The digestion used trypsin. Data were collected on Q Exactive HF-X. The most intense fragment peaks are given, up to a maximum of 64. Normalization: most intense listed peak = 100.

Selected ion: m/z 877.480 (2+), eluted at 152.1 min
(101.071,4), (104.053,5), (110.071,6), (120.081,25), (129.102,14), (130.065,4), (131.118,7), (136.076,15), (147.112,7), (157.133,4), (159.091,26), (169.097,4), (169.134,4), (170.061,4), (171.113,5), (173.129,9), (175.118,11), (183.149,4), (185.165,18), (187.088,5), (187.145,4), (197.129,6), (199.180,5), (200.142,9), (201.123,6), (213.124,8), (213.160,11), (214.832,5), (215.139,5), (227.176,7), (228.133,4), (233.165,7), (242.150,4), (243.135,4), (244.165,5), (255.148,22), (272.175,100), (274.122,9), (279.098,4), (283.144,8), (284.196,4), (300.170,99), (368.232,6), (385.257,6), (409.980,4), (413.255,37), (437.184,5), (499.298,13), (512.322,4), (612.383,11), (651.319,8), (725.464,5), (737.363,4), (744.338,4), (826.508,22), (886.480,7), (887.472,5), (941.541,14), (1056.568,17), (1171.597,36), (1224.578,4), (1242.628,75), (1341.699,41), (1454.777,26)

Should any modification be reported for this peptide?
Negative.

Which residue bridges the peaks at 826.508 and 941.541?
The difference is 115.033, which corresponds to aspartate (D), residue mass 115.027.

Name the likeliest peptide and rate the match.
WLLVADDDTLINIPR (0.99)

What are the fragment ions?
y1 (175.118) | y2 (272.175) | y3 (385.257) | y4 (499.298) | y5 (612.383) | y6 (725.464) | y7 (826.508) | y8 (941.541) | y9 (1056.568) | y10 (1171.597) | y11 (1242.628) | y12 (1341.699) | y13 (1454.777) | b2 (300.170) | b3 (413.255) | b4 (512.322) | y2-NH3 (255.148) | y3-NH3 (368.232) | int(VA) (171.113) | int(LV-CO) (185.165) | int(TL-CO) (187.145) | int(TL-H2O) (197.129) | int(LL-CO) (199.180) | int(LV) (213.160) | int(TL) (215.139) | int(LL) (227.176) | int(IN) (228.133) | int(LVA) (284.196) | immonium W (159.091)